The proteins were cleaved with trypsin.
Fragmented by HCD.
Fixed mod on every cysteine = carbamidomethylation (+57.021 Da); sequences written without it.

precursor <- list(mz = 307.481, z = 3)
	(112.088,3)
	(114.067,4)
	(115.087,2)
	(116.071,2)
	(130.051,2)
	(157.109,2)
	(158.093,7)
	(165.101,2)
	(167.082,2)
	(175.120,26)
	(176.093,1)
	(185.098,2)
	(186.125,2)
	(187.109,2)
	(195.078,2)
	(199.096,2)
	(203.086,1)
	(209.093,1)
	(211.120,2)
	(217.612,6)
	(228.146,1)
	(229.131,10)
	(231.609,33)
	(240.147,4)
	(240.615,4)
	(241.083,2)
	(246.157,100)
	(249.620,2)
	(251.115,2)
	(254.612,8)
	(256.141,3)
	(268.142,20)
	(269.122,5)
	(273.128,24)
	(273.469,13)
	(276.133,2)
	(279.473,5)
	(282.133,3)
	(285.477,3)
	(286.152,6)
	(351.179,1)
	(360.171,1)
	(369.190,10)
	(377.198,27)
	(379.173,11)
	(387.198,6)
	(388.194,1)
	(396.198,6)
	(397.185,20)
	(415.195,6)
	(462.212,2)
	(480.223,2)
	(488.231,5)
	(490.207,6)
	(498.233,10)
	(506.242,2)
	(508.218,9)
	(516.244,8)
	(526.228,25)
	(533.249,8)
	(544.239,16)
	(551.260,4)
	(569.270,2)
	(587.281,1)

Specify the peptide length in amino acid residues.
7 residues in total.

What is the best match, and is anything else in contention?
{"EREEMAR": "99%"}

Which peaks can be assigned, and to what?
112.088: immonium R-NH3, 157.109: y1-H2O, 158.093: y1-NH3, 175.120: y1, 199.096: b3-H2O(2+), 203.086: internal-MA, 228.146: y2-H2O, 229.131: y2-NH3, 246.157: y2, 268.142: b2-H2O, 269.122: b2-NH3, 286.152: b2, 360.171: y3-NH3, 377.198: y3, 387.198: a3, 396.198: y6(2+), 397.185: b3-H2O, 415.195: b3, 488.231: y4-H2O, 506.242: y4, 516.244: a4, 526.228: b4-H2O, 544.239: b4